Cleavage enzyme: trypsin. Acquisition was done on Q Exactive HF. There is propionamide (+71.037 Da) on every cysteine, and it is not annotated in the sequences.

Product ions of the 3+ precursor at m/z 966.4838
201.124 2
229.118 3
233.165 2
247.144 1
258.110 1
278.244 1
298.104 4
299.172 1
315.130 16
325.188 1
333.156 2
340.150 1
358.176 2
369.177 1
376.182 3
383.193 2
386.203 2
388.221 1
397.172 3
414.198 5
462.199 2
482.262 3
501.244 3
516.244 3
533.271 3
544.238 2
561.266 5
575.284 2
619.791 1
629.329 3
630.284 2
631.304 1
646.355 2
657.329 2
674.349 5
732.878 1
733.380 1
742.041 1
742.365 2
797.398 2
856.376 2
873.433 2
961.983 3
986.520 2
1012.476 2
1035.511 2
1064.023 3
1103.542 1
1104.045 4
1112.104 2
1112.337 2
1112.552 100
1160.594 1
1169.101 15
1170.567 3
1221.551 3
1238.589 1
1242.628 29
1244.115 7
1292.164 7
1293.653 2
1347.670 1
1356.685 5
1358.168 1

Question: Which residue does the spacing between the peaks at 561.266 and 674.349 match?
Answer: The gap comes to 113.083. The residue that fits is leucine or isoleucine (L/I), residue mass 113.084.

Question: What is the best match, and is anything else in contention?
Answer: GQEVFIPGFSIEELLPERPEEYYR (firm)

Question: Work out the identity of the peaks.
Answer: 201.124 (int. SI), 229.118 (int. EV), 247.144 (int. VF), 258.110 (int. QE), 298.104 (b3-NH3), 315.130 (b3), 386.203 (a4), 397.172 (b4-NH3), 414.198 (b4), 501.244 (y3), 533.271 (a5), 544.238 (b5-NH3), 561.266 (b5), 619.791 (y9++), 630.284 (y4), 631.304 (int. PGFSIE), 646.355 (a6), 657.329 (b6-NH3), 674.349 (b6), 732.878 (y11++), 733.380 (y11++ isotope), 797.398 (y12++), 856.376 (y6), 961.983 (y15++), 1012.476 (y7), 1035.511 (y16++), 1064.023 (y17++), 1103.542 (y18-H2O++), 1104.045 (y18-NH3++), 1112.552 (y18++), 1160.594 (y19-NH3++), 1169.101 (y19++), 1221.551 (y9-NH3), 1238.589 (y9), 1242.628 (y20++), 1292.164 (y21++), 1347.670 (y22-H2O++), 1356.685 (y22++)

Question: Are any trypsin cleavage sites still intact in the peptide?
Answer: None.

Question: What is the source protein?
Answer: Carbonic anhydrase (CA12, F1MPL2), residues 197 to 220.

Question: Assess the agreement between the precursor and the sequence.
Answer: The expected m/z is 966.4834, making the error +0.4 ppm.